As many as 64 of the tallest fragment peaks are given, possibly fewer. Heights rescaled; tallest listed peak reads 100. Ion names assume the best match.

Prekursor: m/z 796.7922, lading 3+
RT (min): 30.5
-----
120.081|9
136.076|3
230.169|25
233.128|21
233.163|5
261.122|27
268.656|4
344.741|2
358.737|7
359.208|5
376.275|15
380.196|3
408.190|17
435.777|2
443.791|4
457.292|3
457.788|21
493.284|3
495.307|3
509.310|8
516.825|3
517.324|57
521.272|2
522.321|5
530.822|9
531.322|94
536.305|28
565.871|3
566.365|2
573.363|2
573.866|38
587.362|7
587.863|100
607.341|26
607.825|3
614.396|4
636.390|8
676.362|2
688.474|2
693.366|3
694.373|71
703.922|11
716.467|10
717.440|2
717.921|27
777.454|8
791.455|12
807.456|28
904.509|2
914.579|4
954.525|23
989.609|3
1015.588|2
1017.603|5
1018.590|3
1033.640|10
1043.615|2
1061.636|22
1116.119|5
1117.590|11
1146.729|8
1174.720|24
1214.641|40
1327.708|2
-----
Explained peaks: 376.275: y1 +K[TMT6plex] | 536.305: y2 +C[Carbamidomethyl] | 268.656: y2^2+ | 607.341: y3 +A | 694.373: y4 +S | 807.456: y5 +I | 954.525: y6 +F | 1117.590: y7 +Y | 1214.641: y8 +P | 607.825: y8^2+ | 359.208: b1 +[TMT6plex]-E | 716.467: b2 +K[TMT6plex] | 358.737: b2^2+ | 457.788: b4^2+ +PT | 1061.636: b5 +F | 531.322: b5^2+ | 1174.720: b6 +I | 587.863: b6^2+ | 636.390: b7^2+ +P | 717.921: b8^2+ +Y | 791.455: b9^2+ +F | 676.362: y4-18 | 522.321: b5-18^2+ | 688.474: a2 | 1033.640: a5 | 1146.729: a6 | 233.128: PY-28 internal | 261.122: PY internal | 408.190: PYF internal | 521.272: FIPY internal | 120.081: Imm-F | 136.076: Imm-Y | 230.169: tag ion
Plausible peptides:
- [TMT6plex]-EK[TMT6plex]PTFIPYFISAC[Carbamidomethyl]K[TMT6plex] (very high)
Formula: C105[13C]12H181N20[15N]3O27S
Precursor mass error: +0.7 ppm
Explained intensity: 77%
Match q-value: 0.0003
Protein: Transcription elongation factor SPT6 (SUPT6H, A0A8V1AIS5)
Location: 1465-1478
Species: Gallus gallus
Measured neutral mass: 2387.355 Da

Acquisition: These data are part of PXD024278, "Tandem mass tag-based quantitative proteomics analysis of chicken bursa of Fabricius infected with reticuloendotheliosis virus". Derived from Gallus gallus. Experimental condition: strain: specific-pathogen-free chicken; material: bursa of Fabricius; fraction: 5. The digestion used trypsin. Which instrument and fragmentation? Q Exactive Plus and HCD.